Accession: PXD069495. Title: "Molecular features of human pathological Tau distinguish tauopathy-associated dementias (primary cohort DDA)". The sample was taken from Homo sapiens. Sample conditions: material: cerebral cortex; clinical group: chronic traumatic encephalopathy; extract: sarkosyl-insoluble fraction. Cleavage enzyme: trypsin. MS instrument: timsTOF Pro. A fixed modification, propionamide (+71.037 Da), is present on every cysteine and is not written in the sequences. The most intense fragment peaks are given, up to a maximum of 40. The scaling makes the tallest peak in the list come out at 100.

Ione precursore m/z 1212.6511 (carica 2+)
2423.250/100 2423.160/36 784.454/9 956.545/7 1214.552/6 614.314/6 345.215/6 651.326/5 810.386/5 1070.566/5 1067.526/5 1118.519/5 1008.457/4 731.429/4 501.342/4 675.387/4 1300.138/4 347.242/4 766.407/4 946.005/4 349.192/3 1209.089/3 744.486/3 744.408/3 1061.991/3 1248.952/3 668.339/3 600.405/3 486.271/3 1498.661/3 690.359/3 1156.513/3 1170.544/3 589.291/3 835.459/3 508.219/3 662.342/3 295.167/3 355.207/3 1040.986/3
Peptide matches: {"IISGNELGFFYLNPDSGVLQLK": "tentative, 60%"}
Observed mass: 2423.288 Da
Annotation:
y9: 956.55
b6: 614.31
y10: 1070.57
y4: 501.34
b8-18: 766.41
y5: 600.41